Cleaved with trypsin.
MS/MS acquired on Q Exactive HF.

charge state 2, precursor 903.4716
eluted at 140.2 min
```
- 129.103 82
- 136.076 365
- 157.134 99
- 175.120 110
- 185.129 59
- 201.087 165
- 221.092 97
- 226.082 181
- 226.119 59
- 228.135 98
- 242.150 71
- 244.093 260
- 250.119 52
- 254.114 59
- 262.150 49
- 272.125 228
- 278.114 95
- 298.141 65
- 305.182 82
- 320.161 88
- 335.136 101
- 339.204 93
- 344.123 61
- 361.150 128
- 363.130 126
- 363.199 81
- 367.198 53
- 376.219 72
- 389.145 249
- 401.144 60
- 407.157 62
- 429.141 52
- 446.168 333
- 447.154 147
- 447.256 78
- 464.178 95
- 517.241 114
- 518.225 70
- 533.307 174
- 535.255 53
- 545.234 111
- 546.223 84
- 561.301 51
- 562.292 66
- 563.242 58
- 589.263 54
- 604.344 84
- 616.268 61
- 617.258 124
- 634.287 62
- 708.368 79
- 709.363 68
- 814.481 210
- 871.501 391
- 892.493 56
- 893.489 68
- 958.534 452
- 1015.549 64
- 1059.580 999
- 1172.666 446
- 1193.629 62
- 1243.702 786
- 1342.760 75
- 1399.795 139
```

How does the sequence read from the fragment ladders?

The precursor at m/z 903.4716 with charge 2+ has a neutral mass of 1804.929 Da.

With water plus a proton (19.018) as the starting point, the y ladder from the C-terminus reads:
y1 175.120: +156.102 = R
y2 262.150: +87.030 = S
y3 363.199: +101.049 = T
y5 533.307: +170.108 = possibly A + V, or G + L/I
y6 604.344: +71.037 = A
y8 814.481: +210.137 = possibly L/I + P
y9 871.501: +57.020 = G
y10 958.534: +87.033 = S
y11 1059.580: +101.046 = T
y12 1172.666: +113.086 = L/I
y13 1243.702: +71.036 = A
y14 1342.760: +99.058 = V
y15 1399.795: +57.035 = G
Final y -> MH+: 406.14 = an open gap

b series, read from the N-terminus, beginning at a proton (1.007):
b2 244.093: +243.086 = possibly D + Q, or E + N, or G + W
b3 407.157: +163.064 = Y
b4 464.178: +57.021 = G
b5 563.242: +99.064 = V
b6 634.287: +71.045 = A

These singly charged ions give only part of the sequence: <243.086>YGVALTSG<210.137>A<170.108>TSR. Leu and Ile weigh the same, so both are written L.

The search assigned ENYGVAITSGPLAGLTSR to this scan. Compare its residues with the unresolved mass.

243.086 Da is EN, whose residues add up to 243.086.
210.137 Da is PL, whose residues add up to 210.137.
170.108 Da is GL, whose residues add up to 170.106.
Peptide mass: 1804.932 Da (calculated).

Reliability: 99%
Annotated peaks: imm(Y) = 136.076 | int. AI-CO = 157.134 | y1 = 175.120 | int. AI = 185.129 | int. YG = 221.092 | b2-H2O = 226.082 | int. GVA = 228.135 | int. LAG = 242.150 | b2 = 244.093 | int. NY-CO = 250.119 | y2 = 262.150 | int. NY = 278.114 | int. YGV = 320.161 | int. NYG = 335.136 | int. GPLA = 339.204 | y3 = 363.199 | b3-H2O = 389.145 | b3 = 407.157 | b4-H2O = 446.168 | b4-NH3 = 447.154 | b4 = 464.178 | y5 = 533.307 | a5 = 535.255 | b5-H2O = 545.234 | b5-NH3 = 546.223 | b5 = 563.242 | y6 = 604.344 | b6-H2O = 616.268 | b6-NH3 = 617.258 | b6 = 634.287 | y8 = 814.481 | y9 = 871.501 | y10 = 958.534 | y11 = 1059.580 | y12 = 1172.666 | y13 = 1243.702 | y14 = 1342.760 | y15 = 1399.795
Probable second peptide in the scan: EAAIQVSNVAIFNAATGK (2+), giving b2 = 201.087 | b3 = 272.125 | y3 = 305.182 | y4 = 376.219 | y5 = 447.256 | y6 = 561.301 | y7 = 708.368 | y9 = 892.493